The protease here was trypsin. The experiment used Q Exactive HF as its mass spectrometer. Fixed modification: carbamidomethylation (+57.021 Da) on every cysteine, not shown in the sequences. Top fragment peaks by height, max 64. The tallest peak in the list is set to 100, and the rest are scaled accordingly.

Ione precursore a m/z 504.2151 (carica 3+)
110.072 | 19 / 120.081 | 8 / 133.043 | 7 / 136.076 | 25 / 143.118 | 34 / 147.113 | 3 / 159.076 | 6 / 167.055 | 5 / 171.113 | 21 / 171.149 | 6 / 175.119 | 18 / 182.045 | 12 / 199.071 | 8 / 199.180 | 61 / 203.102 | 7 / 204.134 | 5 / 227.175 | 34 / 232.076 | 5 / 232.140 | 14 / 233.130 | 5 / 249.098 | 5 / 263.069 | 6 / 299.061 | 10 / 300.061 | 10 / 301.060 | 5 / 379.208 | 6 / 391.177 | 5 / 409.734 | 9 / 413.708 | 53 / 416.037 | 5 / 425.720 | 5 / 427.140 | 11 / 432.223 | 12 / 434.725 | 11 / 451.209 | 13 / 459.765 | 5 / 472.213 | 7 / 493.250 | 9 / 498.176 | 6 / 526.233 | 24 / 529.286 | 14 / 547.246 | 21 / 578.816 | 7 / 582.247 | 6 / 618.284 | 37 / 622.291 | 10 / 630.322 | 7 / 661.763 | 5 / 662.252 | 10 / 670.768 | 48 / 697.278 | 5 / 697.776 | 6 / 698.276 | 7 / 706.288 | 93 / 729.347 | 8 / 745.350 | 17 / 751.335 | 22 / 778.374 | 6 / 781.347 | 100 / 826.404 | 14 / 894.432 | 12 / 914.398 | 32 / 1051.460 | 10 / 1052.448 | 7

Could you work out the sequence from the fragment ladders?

The neutral mass of the precursor (m/z 504.2151, 3+) is 1509.623 Da.

Reading from the C-terminal end, the y series starts at water plus a proton (19.018):
y1 175.119: +156.101 = R
y2 232.140: +57.021 = G
y3 379.208: +147.068 = F
y4 493.250: +114.042 = N
y5 622.291: +129.041 = E
y6 751.335: +129.044 = E
y7 914.398: +163.063 = Y
y8 1051.460: +137.062 = H
Difference between MH+ and the last y ion: 459.17 = a stretch that the mass alone does not identify

These steps get as far as [459.17 Da]HYEENFGR, leaving the gaps open.

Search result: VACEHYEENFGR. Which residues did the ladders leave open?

VAC[Carbamidomethyl]E weighs 459.179, for the gap of 459.17.
The whole peptide comes to 1509.631 Da, against 1509.623 measured.

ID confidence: very high, 99%
Marked peaks: 110.072 -> H immonium | 120.081 -> F immonium | 133.043 -> C(cam) immonium | 136.076 -> Y immonium | 143.118 -> a2 | 171.113 -> b2 | 175.119 -> y1 | 232.076 -> AC internal | 232.140 -> y2 | 379.208 -> y3 | 427.140 -> CEH internal | 493.250 -> y4 | 498.176 -> ACEH internal | 526.233 -> y8++ | 622.291 -> y5 | 661.763 -> y10-H2O++ | 662.252 -> y10-NH3++ | 670.768 -> y10++ | 697.278 -> y11-H2O++ | 697.776 -> y11-NH3++ | 698.276 -> y11-NH3++ isotope | 706.288 -> y11++ | 751.335 -> y6 | 914.398 -> y7 | 1051.460 -> y8